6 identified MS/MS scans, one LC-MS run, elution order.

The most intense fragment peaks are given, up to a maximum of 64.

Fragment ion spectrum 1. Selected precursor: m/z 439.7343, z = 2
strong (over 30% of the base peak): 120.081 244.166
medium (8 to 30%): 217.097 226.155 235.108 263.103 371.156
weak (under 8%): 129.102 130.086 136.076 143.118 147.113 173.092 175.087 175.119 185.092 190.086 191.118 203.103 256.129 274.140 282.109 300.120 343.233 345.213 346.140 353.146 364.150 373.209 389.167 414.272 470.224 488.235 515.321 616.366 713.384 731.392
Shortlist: {"FN(deam)TTAVPK": "almost certain, 99%"}
Matched peaks: [(147.113, "y1"), (244.166, "y2"), (343.233, "y3"), (414.272, "y4"), (515.321, "y5"), (616.366, "y6"), (731.392, "y7"), (263.103, "b2"), (364.150, "b3"), (129.102, "y1-H2O"), (130.086, "y1-NH3"), (226.155, "y2-H2O"), (713.384, "y7-H2O"), (346.140, "b3-H2O"), (235.108, "a2"), (173.092, "internal TA"), (185.092, "internal TT-H2O"), (203.103, "internal TT"), (256.129, "internal TTA-H2O"), (274.140, "internal TTA"), (373.209, "internal TTAV"), (389.167, "internal N(deam)TTA"), (120.081, "F immonium")]

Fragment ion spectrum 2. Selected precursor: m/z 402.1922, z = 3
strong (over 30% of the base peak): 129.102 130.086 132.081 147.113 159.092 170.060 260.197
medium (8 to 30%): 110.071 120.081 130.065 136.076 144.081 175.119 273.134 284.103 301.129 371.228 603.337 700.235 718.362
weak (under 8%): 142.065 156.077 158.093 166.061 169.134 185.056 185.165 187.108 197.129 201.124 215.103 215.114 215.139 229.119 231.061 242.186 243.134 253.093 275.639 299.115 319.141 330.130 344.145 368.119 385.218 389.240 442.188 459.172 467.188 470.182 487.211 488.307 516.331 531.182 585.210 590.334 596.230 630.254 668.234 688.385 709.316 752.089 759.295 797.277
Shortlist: {"WYHN(deam)DVELK": "almost certain, 99%"}
Matched peaks: [(147.113, "y1"), (260.197, "y2"), (389.240, "y3"), (488.307, "y4"), (603.337, "y5"), (718.362, "y6"), (487.211, "b3"), (129.102, "y1-H2O"), (130.086, "y1-NH3"), (242.186, "y2-H2O"), (371.228, "y3-H2O"), (585.210, "b4-NH3"), (700.235, "b5-NH3"), (330.130, "internal N(deam)DV"), (344.145, "internal DVE"), (368.119, "internal HN(deam)D"), (459.172, "internal N(deam)DVE"), (467.188, "internal HN(deam)DV"), (531.182, "internal YHN(deam)D"), (110.071, "H immonium"), (136.076, "Y immonium"), (159.092, "W immonium")]

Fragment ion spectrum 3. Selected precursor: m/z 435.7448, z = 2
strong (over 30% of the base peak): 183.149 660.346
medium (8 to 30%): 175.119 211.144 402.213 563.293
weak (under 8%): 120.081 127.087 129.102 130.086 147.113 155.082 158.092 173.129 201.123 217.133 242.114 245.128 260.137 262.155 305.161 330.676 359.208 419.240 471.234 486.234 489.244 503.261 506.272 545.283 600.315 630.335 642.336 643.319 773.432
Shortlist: {"PIPGSPFR": "almost certain, 99%"}
Matched peaks: [(175.119, "y1"), (419.240, "y3"), (506.272, "y4"), (563.293, "y5"), (660.346, "y6"), (330.676, "y6²⁺"), (773.432, "y7"), (211.144, "b2"), (158.092, "y1-NH3"), (305.161, "y2-NH3"), (402.213, "y3-NH3"), (489.244, "y4-NH3"), (245.128, "y4-NH3²⁺"), (545.283, "y5-H2O"), (642.336, "y6-H2O"), (643.319, "y6-NH3"), (183.149, "a2"), (127.087, "internal PG-CO"), (155.082, "internal PG"), (242.114, "internal PGS"), (486.234, "internal PGSPF"), (120.081, "F immonium")]

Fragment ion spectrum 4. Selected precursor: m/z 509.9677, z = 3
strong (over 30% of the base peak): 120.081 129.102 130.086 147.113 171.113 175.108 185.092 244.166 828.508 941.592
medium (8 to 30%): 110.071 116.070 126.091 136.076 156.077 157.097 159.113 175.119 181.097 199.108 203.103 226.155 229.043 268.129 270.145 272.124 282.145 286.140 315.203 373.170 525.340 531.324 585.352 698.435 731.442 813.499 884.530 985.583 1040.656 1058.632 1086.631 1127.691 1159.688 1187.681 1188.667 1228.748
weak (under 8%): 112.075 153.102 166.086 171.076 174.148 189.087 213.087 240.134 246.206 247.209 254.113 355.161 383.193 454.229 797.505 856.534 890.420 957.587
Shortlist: {"PTTTSVIFRPLAPK": "almost certain, 99%"}
Matched peaks: [(147.113, "y1"), (244.166, "y2"), (315.203, "y3"), (525.340, "y5"), (828.508, "y7"), (941.592, "y8"), (1040.656, "y9"), (1127.691, "y10"), (1228.748, "y11"), (199.108, "b2"), (129.102, "y1-H2O"), (130.086, "y1-NH3"), (226.155, "y2-H2O"), (181.097, "b2-H2O"), (282.145, "b3-H2O"), (383.193, "b4-H2O"), (171.113, "a2"), (171.076, "internal TS-H2O"), (175.108, "internal TT-CO"), (185.092, "internal TT-H2O"), (189.087, "internal TS"), (203.103, "internal TT"), (120.081, "F immonium")]

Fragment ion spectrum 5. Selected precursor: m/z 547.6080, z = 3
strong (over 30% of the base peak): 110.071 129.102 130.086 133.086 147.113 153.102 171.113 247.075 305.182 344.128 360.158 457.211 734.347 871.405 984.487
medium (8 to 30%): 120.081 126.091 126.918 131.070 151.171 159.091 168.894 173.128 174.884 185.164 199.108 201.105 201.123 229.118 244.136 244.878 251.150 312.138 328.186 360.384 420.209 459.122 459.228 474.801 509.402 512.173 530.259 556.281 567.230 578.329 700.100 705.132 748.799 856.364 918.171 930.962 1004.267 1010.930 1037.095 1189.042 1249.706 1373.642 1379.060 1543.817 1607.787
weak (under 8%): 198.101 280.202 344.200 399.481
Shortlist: {"TPMDLVLHWQN(deam)GTK": "almost certain, 99%"}
Matched peaks: [(147.113, "y1"), (305.182, "y3"), (420.209, "y4"), (734.347, "y6"), (871.405, "y7"), (984.487, "y8"), (199.108, "b2"), (129.102, "y1-H2O"), (130.086, "y1-NH3"), (530.259, "y5-H2O"), (312.138, "b3-H2O"), (171.113, "a2"), (201.123, "internal DL-CO"), (229.118, "internal DL"), (247.075, "internal MD"), (251.150, "internal LH"), (328.186, "internal DLV"), (344.128, "internal PMD"), (360.158, "internal MDL"), (457.211, "internal PMDL"), (459.228, "internal MDLV"), (556.281, "internal PMDLV"), (567.230, "internal HWQN(deam)"), (110.071, "H immonium"), (159.091, "W immonium")]

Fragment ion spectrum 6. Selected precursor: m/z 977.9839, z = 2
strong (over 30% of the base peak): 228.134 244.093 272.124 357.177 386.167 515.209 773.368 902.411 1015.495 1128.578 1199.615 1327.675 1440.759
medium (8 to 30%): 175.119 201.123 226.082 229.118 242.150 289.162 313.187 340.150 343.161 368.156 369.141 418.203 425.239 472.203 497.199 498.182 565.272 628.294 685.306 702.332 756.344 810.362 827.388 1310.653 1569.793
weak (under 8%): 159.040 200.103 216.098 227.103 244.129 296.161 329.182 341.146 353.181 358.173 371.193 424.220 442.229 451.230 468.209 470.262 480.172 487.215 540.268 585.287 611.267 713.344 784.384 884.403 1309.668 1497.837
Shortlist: {"(carb)-DLNELQALIEAHFENR": "almost certain, 99%"}
Matched peaks: [(175.119, "y1"), (289.162, "y2"), (418.203, "y3"), (565.272, "y4"), (702.332, "y5"), (773.368, "y6"), (902.411, "y7"), (1015.495, "y8"), (1128.578, "y9"), (1199.615, "y10"), (1327.675, "y11"), (1440.759, "y12"), (1569.793, "y13"), (159.040, "b1"), (272.124, "b2"), (386.167, "b3"), (515.209, "b4"), (628.294, "b5"), (827.388, "b7"), (685.306, "y5-NH3"), (884.403, "y7-H2O"), (1309.668, "y11-H2O"), (1310.653, "y11-NH3"), (368.156, "b3-H2O"), (369.141, "b3-NH3"), (497.199, "b4-H2O"), (498.182, "b4-NH3"), (611.267, "b5-NH3"), (810.362, "b7-NH3"), (244.129, "a2"), (358.173, "a3"), (487.215, "a4"), (200.103, "internal QA"), (216.098, "internal NE-CO"), (226.082, "internal NE-H2O"), (228.134, "internal LN"), (242.150, "internal LQ"), (244.093, "internal NE"), (313.187, "internal LQA"), (353.181, "internal ELQ-H2O"), (357.177, "internal LNE"), (371.193, "internal ELQ"), (442.229, "internal ELQA"), (451.230, "internal IEAH"), (470.262, "internal LNEL")]

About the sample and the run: Sampled organism(s): Homo sapiens. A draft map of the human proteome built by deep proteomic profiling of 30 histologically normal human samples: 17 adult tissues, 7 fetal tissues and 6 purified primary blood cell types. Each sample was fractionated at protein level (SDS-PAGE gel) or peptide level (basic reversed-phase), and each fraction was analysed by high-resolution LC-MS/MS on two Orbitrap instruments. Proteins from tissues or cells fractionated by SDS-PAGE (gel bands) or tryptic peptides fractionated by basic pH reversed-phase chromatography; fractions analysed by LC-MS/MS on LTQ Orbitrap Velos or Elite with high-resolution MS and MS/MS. Recorded for this sample: clinical group: histologically normal; time: adult; material: heart; extract: basic reversed-phase peptide fractionation; method: basic reversed-phase fractionation, LTQ Orbitrap Elite; fraction: 13. Proteins were cut into peptides with trypsin. The peptide ions were fragmented by HCD.